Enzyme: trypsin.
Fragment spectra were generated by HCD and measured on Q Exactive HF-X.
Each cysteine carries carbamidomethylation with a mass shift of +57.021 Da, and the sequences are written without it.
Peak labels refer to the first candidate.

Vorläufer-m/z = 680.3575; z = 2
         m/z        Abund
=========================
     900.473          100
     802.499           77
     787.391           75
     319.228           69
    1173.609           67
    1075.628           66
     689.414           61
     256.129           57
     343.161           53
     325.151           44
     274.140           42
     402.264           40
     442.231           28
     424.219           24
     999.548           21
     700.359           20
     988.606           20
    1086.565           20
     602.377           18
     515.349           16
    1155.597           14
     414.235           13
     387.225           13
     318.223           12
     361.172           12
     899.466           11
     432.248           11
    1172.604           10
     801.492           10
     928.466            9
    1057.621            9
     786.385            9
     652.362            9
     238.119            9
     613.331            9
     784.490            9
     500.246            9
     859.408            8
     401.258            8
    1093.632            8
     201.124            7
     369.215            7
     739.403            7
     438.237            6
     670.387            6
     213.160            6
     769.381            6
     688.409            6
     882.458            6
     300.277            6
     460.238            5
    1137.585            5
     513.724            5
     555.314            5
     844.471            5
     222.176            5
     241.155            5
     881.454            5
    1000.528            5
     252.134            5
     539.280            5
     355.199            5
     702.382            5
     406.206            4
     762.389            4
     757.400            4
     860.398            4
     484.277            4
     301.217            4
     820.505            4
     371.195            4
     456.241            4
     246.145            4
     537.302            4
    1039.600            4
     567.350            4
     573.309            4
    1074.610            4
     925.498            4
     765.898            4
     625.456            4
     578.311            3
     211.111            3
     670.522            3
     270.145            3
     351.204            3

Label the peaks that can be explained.
222.176 y2+ +AK(+4.03)
319.228 y3+ +P
500.246 y4+ +T(+79.97)
613.331 y5+ +L
700.359 y6+ +S
787.391 y7+ +S
900.473 y8+ +L
999.548 y9+ +V
1086.565 y10+ +S
1173.609 y11+ +S
274.140 b3+ +SVS
361.172 b4+ +S
460.238 b5+ +V
301.217 y3-H2O+
402.264 y4-H3PO4+
515.349 y5-H3PO4+
602.377 y6-H3PO4+
689.414 y7-H3PO4+
769.381 y7-H2O+
802.499 y8-H3PO4+
882.458 y8-H2O+
988.606 y10-H3PO4+
1075.628 y11-H3PO4+
1155.597 y11-H2O+
256.129 b3-H2O+
343.161 b4-H2O+
442.231 b5-H2O+
555.314 b6-H2O+
246.145 a3+
432.248 a5+
201.124 int(LS)
213.160 int(VL)
387.225 int(SSVL)

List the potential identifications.
SVSSVLSSLT(+79.97)PAK(+4.03) [0.99]

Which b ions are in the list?
b3, b4 and b5.

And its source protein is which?
Metastasis-associated protein MTA1 (MTA1, Q13330), residues 555 to 567.

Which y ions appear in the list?
y2, y3, y4, y5, y6, y7, y8, y9, y10 and y11.

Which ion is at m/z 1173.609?
Peak m/z 1173.609 -> y11+: the last 11 residues (SSVLSSLTPAK), charge 1+.